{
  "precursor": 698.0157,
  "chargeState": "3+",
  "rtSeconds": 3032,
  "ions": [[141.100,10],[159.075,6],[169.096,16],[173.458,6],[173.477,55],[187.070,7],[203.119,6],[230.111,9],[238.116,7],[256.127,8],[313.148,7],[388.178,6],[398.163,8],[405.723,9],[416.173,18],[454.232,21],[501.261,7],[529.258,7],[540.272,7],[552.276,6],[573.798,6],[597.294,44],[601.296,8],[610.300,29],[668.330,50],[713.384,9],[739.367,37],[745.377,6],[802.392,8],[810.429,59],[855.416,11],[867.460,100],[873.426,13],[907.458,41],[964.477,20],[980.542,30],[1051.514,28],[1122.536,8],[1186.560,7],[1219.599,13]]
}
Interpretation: LSSAETGVGAPASGPAAAGTYTR - 99%
Modified residues: none
Elemental formula: C88H142N26O33
Theoretical neutral mass: 2091.0233 Da
Mass error: +1.0 ppm
Bonds covered: 10 of 22
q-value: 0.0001
Measured neutral mass: 2091.025 Da
Order not shown by the fragments: L1-G9, P15-A16, T20-R23
Explained peaks: 668.330 -> y6, 597.294 -> y5, 907.458 -> y9, 739.367 -> y7, 610.300 -> y13++, 1051.514 -> y11, 454.232 -> y9++, 964.477 -> y10, 169.096 -> int(AP), 1219.599 -> y13, 873.426 -> b10, 855.416 -> b10-H2O, 141.100 -> int(AP-CO), 230.111 -> int(AGT), 256.127 -> int(PAS), 1122.536 -> y12, 601.296 -> y13-H2O++, 802.392 -> b9, 238.116 -> int(PAS-H2O), 540.272 -> y4, 313.148 -> int(PASG), 159.075 -> int(SA)

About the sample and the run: The analysed material came from Labeo rohita. The sample: material: intestine tissue; treatment: vehicle (PBS injection); time: 48 hours post infection. Peptides were produced with trypsin as the protease. Instrument = Orbitrap Fusion; fragmentation = HCD.